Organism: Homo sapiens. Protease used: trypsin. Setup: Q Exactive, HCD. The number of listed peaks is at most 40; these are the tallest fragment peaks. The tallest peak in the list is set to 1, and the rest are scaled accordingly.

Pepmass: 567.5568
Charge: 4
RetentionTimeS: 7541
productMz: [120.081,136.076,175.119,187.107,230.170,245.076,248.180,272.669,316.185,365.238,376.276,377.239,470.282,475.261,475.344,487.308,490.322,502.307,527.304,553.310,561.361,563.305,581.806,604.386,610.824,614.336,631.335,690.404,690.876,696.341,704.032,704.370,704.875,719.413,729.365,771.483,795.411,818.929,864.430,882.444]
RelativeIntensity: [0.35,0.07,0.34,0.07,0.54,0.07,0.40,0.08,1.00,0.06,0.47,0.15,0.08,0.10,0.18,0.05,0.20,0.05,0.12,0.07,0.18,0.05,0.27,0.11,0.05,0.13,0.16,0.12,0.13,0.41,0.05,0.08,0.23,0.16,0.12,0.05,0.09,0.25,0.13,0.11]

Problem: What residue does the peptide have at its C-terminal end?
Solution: Arginine, i.e. R.

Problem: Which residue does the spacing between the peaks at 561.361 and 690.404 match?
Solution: The observed gap, 129.043, agrees with the residue mass of glutamate (E), 129.043.

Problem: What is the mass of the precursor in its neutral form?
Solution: 2266.198 Da = 4 × (m/z − 1.00728).

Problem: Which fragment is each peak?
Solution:
175.119 → y1 +R
487.308 → y4 +GVR
272.669 → y5 2+ +G
316.185 → y6 2+ +S
553.310 → y10 2+
610.824 → y11 2+ +D
377.239 → b1 +(tmt)-F
490.322 → b2 +I
561.361 → b3 +A
690.404 → b4 +E
581.806 → b8 2+
631.335 → b9 2+ +V
704.875 → b10 2+ +F
818.929 → b12 2+ +ID
470.282 → y4-NH3
527.304 → y5-NH3
614.336 → y6-NH3
729.365 → y7-NH3
882.444 → b14-NH3 2+
563.305 → prec-NH3 4+
120.081 → F immonium
230.170 → tag ion

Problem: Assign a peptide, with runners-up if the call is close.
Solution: (tmt)-FIAENSRDVFIDSGGVRR 0.99